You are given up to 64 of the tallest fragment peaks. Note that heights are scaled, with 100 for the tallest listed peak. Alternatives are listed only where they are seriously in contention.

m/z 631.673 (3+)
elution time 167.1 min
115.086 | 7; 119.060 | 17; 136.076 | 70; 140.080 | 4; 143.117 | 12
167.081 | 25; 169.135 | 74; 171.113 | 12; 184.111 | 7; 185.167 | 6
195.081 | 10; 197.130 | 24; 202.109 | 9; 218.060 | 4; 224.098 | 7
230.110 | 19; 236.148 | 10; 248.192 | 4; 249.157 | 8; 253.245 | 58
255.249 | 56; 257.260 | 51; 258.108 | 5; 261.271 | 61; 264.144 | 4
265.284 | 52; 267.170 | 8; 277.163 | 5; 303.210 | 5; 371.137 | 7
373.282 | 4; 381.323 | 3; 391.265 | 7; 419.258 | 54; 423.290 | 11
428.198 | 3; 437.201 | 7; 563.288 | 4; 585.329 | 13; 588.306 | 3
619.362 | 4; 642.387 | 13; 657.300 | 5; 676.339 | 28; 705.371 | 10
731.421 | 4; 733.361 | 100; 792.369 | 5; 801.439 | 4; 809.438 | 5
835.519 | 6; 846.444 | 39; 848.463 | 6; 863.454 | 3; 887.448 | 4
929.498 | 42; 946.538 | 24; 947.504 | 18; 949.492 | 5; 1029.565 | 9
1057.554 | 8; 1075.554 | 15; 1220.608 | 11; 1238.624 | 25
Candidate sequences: {"[TMTpro]-NPC[Carbamidomethyl]GLTQYIPVLVD": 0.99}
Elemental formula: C79[13C]7H138N18[15N]2O25S
Calculated monoisotopic mass: 1892.0038 Da
Matched intensity: 41%
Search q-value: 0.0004
Peak annotations:
136.076,imm. Y
391.265,a_1+
419.258,b_1+
428.198,PC[Carbamidomethyl]GL internal
657.300,PC[Carbamidomethyl]GLTQ internal
676.339,b_3+
705.371,a_4+
733.361,b_4+
846.444,b_5+
929.498,b_6-H2O+
946.538,y_8+
947.504,b_6+
1029.565,y_9-H2O+
1057.554,b_7-H2O+
1075.554,b_7+
1220.608,b_8-H2O+
1238.624,b_8+

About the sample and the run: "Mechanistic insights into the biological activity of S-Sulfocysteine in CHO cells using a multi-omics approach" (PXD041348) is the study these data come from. Sample source (organism): Cricetulus griseus. The sample: run type: fraction series; strain: CHO-K1 GS; material: cells; extract: tryptic peptides, high pH reversed-phase fraction; fraction: fraction 3. Protease used: trypsin. Acquisition was done on timsTOF Pro.